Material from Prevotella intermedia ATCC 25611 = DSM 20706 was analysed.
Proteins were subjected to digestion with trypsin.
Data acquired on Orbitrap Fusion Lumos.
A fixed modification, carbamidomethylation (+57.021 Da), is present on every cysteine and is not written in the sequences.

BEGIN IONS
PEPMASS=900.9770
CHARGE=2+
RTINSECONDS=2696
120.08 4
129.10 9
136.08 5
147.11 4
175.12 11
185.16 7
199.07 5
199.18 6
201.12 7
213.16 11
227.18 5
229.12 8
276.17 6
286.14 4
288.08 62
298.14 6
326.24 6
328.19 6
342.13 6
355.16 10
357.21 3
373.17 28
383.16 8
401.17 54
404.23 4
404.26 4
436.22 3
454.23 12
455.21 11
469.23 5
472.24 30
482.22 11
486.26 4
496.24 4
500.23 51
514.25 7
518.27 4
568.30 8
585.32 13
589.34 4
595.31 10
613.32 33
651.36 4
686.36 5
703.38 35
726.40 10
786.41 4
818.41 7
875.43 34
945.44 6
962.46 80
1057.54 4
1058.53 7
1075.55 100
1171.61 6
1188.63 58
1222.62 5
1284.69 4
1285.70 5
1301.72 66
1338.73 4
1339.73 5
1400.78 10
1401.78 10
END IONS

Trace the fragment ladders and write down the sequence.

The precursor, m/z 900.9770 with charge state 2+, has neutral mass 1799.939 Da.

y ions: C-terminus first, starting mass water plus a proton (19.018):
y1 175.12: +156.10 = R
y2 276.17: +101.05 = T
y3 404.26: +128.09 = K
y5 589.34: +185.08 = perhaps A + N, or G + Q (order unknown)
y6 703.38: +114.04 = N
y7 818.41: +115.03 = D
y8 875.43: +57.02 = G
y9 962.46: +87.03 = S
y10 1075.55: +113.09 = L/I
y11 1188.63: +113.08 = L/I
y12 1301.72: +113.09 = L/I
y13 1400.78: +99.06 = V
Taking the last y ion from MH+ leaves 400.17 = a stretch that the mass alone does not identify

b-ion ladder, read starting at the N-terminus, from a single proton (1.007):
b? 288.08: +287.07 = a stretch that the mass alone does not identify
b? 401.17: +113.09 = L/I
b? 500.23: +99.06 = V
b? 613.32: +113.09 = L/I
b? 726.40: +113.08 = L/I

From these steps alone: [287.07 Da]LVLLLSGDN[185.08 Da]KTR. L is written for L/I.

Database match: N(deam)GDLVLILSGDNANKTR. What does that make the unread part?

N(deam)GD accounts for the 287.07 gap (calc. 287.075).
AN accounts for the 185.08 gap (calc. 185.080).
Calculated mass 1799.938 Da; observed 1799.939 Da.

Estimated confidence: 98%
Peak labels: {"175.12": "y1", "185.16": "int. LV-CO", "199.18": "int. LI-CO", "201.12": "int. LS", "213.16": "int. LV", "227.18": "int. LI", "229.12": "int. DL", "276.17": "y2", "286.14": "int. GDL", "288.08": "b3", "326.24": "int. LVL", "328.19": "int. DLV", "373.17": "a4", "383.16": "b4-H2O", "401.17": "b4", "404.26": "y3", "472.24": "a5", "482.22": "b5-H2O", "500.23": "b5", "585.32": "a6", "589.34": "y5", "595.31": "b6-H2O", "613.32": "b6", "651.36": "y12++", "686.36": "y6-NH3", "703.38": "y6", "726.40": "b7", "818.41": "y7", "875.43": "y8", "945.44": "y9-NH3", "962.46": "y9", "1057.54": "y10-H2O", "1058.53": "y10-NH3", "1075.55": "y10", "1171.61": "y11-NH3", "1188.63": "y11", "1284.69": "y12-NH3", "1301.72": "y12", "1400.78": "y13", "1401.78": "y13 iso1"}